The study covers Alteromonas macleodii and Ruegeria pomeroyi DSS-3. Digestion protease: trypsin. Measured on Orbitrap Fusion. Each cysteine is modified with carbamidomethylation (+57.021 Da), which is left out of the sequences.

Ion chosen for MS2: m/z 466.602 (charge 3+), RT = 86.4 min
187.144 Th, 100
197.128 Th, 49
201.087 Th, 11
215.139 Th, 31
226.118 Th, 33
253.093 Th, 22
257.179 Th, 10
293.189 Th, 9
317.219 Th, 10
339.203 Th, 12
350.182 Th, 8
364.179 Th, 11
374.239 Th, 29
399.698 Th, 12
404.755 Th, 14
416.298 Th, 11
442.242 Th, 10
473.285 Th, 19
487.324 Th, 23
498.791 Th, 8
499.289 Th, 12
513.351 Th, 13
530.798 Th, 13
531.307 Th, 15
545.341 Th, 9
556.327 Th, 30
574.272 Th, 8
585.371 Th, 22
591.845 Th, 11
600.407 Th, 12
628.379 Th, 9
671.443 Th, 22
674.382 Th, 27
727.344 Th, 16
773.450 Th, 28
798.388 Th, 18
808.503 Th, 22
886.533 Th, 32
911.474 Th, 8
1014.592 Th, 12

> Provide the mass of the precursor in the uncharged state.
By the relation M = (m/z − 1.00728) × 3, M is 1396.784 Da.

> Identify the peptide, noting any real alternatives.
(-17.03)-QIIDHHALIGGLK
Chance of being right: 0.99
Runners-up: none

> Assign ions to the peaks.
- a2, 197.128
- y4, 374.239
- y5, 487.324
- y7, 671.443
- y8, 808.503
- y9 2+, 473.285
- b7, 798.388
- y8 2+, 404.755
- y10 2+, 530.798
- b7 2+, 399.698
- y6, 600.407
- b6 2+, 364.179
- y3, 317.219
- b8, 911.474
Likely co-fragmented peptide: TLAPQLVEELRK, charge 3, m/z 466.28; its peaks: b2 215.139, y3 416.298, y4 545.341, y5 674.382, y6 773.450, y7 886.533, y8 1014.592